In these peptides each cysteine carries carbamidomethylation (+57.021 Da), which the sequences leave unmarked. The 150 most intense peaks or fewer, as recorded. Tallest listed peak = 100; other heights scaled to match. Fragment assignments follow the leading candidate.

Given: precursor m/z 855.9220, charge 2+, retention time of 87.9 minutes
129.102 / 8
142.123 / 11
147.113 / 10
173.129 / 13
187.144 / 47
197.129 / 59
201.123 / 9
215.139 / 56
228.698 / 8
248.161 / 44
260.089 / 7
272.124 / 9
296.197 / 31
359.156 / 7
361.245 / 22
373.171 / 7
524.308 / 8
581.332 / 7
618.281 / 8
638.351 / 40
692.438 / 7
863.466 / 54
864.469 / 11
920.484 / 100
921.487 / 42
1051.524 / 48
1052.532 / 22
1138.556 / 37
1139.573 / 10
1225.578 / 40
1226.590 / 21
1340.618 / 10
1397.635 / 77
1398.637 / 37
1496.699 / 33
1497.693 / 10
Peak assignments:
ion	m/z
y1 +K	147.113
y2 +T	248.161
y3 +I	361.245
y4 +Y	524.308
y5 +G	581.332
y6 +G	638.351
y8 +PQ	863.466
y9 +G	920.484
y10 +M	1051.524
y11 +S	1138.556
y12 +S	1225.578
y13 +D	1340.618
y14 +G	1397.635
y15 +V	1496.699
b2 +IT	215.139
y1-H2O	129.102
b2-H2O	197.129
b3-H2O	296.197
a2	187.144
TV-CO internal	173.129
TV internal	201.123
GDS internal	260.089
VGD internal	272.124
VGDS internal	359.156
TVGD internal	373.171
y8 iso1	864.469
y9 iso1	921.487
y10 iso1	1052.532
y12 iso1	1226.590
y14 iso1	1398.637
y15 iso1	1497.693
Sequence: ITVGDSSMGPQGGYITK (very high, 99%)
Modifications: none | Elemental formula: C73H119N19O26S | Precursor mass error: +0.0 ppm | Taxon: Caenorhabditis elegans | Residues the ladder does not order: I1-T2, P10-Q11

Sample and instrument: Species of origin: Caenorhabditis elegans. Sample details: material: whole animals, neuronal proteins labelled by TurboID; genotype: pkc-1(nj3) loss of function; pan-neuronal TurboID; time: young adult; extract: streptavidin-enriched proteins, total peptides. For digestion, trypsin was used. Instrument: Q Exactive HF; fragmentation: HCD.